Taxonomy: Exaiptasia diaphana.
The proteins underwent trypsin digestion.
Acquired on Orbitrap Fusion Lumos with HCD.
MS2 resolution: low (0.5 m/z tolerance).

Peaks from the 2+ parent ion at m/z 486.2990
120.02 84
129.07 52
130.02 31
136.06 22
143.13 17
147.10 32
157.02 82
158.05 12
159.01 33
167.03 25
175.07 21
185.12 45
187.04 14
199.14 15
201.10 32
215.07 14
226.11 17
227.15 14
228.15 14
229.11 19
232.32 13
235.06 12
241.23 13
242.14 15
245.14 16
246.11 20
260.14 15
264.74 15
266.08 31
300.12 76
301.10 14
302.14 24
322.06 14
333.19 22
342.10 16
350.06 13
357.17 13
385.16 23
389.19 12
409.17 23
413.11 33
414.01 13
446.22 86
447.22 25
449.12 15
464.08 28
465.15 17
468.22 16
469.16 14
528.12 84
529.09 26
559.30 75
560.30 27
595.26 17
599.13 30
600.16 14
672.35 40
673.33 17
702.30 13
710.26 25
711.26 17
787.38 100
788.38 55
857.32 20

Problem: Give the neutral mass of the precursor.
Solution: First m/z − 1.00728, then × 2: 970.583 Da.

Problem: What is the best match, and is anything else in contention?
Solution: ALDLIITGR
How sure: high, 99%

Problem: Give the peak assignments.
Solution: y7 787.38, y4 446.22, a2 or y1-H2O 157.02, b3 300.12, y5 559.30, y7 13C 788.38, b2 185.12, y6 672.35, b4 413.11, y5 13C 560.30, b2-H2O 167.03, y4 13C 447.22, a4 or y7-H2O++ 385.16, y3 333.19, y1 175.07, y6 13C 673.33, y2-NH3 215.07, b4 13C 414.01

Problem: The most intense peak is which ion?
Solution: m/z 787.38 is assigned as y7, that is, the last 7 residues (DLIITGR), charge 1+.

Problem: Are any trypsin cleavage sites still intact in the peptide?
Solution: The peptide contains none.

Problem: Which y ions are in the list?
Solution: y1, y3, y4, y5, y6 and y7.

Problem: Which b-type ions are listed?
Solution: b2, b3 and b4.